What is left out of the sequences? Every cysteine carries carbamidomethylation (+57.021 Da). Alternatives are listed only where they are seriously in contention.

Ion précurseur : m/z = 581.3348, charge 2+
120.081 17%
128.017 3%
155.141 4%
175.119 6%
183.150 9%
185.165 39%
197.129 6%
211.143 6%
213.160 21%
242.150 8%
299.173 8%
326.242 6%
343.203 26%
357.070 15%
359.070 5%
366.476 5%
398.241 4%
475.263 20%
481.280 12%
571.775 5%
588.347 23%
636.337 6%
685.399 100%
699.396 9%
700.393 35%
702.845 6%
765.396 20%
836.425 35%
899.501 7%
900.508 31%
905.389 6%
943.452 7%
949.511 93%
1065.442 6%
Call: IVLAENFLSR [0.99]
Mods: none; Calculated mass: 1160.6554 Da; Precursor mass error: -0.3 ppm; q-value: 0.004; Protein match: NPC intracellular cholesterol transporter 1 isoform X1 (LOC113497190, A0A7E5VWB4); Protein's organism: Trichoplusia ni; Order not shown by the fragments: I1-V2, N6-L8
Assignments:
* 120.08 = immonium F
* 175.12 = y1
* 185.17 = a2
* 213.16 = b2
* 326.24 = b3
* 475.26 = y8(2+)
* 636.34 = y5
* 765.40 = y6
* 836.43 = y7
* 900.51 = b8
* 949.51 = y8

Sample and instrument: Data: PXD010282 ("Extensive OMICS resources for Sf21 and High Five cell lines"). The study covers Spodoptera frugiperda and Trichoplusia ni. Experimental condition: strain: High Five; material: cells; extract: tryptic peptides, high pH reversed-phase prefractionated; method: MaxQuant Andromeda peak list, HCD FTMS. The peptides come from proteins digested with trypsin. Fragments with a clear isotope pattern were recalculated as singly charged ions.